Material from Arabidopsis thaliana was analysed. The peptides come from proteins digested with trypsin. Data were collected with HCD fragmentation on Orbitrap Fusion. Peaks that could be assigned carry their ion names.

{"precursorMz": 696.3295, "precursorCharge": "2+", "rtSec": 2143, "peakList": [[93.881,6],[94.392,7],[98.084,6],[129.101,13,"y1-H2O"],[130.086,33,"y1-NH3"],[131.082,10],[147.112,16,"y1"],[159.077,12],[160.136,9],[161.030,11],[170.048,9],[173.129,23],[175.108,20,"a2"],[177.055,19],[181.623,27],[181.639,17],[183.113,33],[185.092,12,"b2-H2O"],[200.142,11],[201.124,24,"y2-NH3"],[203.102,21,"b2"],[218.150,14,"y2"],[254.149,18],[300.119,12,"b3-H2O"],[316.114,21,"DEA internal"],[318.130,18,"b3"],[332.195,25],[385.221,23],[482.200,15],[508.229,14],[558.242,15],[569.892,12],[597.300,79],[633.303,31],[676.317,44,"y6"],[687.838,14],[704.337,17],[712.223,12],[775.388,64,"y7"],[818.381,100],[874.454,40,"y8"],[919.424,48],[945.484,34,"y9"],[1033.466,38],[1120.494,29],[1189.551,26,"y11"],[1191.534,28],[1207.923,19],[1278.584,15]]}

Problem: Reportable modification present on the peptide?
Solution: No.

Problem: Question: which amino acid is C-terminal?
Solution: Lysine, i.e. K.

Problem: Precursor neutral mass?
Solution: Neutral mass: 1390.644 Da; formula: (m/z − 1.00728) × 2.

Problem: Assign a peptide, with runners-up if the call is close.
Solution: TTDEAVVAEEEAK (near certain, 99%)

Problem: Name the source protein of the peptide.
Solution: Glutathione S-transferase F2 (GSTF2, P46422), residues 131 to 143 (not unique: other genes encoding it, 3).

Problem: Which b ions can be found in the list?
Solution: b2 and b3.